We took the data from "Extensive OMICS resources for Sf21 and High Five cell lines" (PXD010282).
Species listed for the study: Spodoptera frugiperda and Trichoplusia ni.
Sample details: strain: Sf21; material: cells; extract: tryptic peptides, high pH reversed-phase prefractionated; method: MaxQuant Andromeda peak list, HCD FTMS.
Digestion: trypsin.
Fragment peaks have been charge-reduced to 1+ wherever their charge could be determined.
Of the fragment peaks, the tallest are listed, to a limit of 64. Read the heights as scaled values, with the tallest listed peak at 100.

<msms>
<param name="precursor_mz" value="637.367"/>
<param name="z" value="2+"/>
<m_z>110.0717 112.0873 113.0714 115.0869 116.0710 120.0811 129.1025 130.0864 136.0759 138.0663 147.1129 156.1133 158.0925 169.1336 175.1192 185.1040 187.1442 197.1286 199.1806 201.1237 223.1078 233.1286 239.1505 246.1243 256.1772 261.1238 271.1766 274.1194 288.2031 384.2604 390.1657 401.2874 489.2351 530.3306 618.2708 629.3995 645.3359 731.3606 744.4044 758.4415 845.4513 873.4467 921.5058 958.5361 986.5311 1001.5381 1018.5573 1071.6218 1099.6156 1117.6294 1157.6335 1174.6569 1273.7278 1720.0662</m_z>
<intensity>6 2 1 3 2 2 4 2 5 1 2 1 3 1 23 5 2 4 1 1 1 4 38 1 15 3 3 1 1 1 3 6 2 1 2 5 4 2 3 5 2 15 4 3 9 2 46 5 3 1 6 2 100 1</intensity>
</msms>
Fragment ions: 175.1192 is y1+ +R, 288.2031 is y2+ +I, 401.2874 is y3+ +L, 530.3306 is y4+ +E, 629.3995 is y5+ +V, 758.4415 is y6+ +E, 921.5058 is y7+ +Y, 1018.5573 is y8+ +P, 1174.6569 is y9+ +R, 256.1772 is b2+ +VR, 645.3359 is b5+ +PYE, 744.4044 is b6+ +V, 873.4467 is b7+ +E, 986.5311 is b8+ +L, 1099.6156 is b9+ +I, 158.0925 is y1-NH3+, 271.1766 is y2-NH3+, 384.2604 is y3-NH3+, 1001.5381 is y8-NH3+, 1157.6335 is y9-NH3+, 239.1505 is b2-NH3+, 845.4513 is a7+, 958.5361 is a8+, 1071.6218 is a9+, 1273.7278 is parent+, 233.1286 is internal PY-CO, 261.1238 is internal PY, 390.1657 is internal PYE, 489.2351 is internal PYEV, 731.3606 is internal PYEVEL, 112.0873 is immonium R-NH3, 136.0759 is immonium Y
Top candidate: VRPYEVELIR
Confidence in the match: 99%
Modified residues: none; Formula: C58H96N16O16; Intensity explained: 88%; Bond coverage: 9 of 9; Order not fixed by the main ion series: none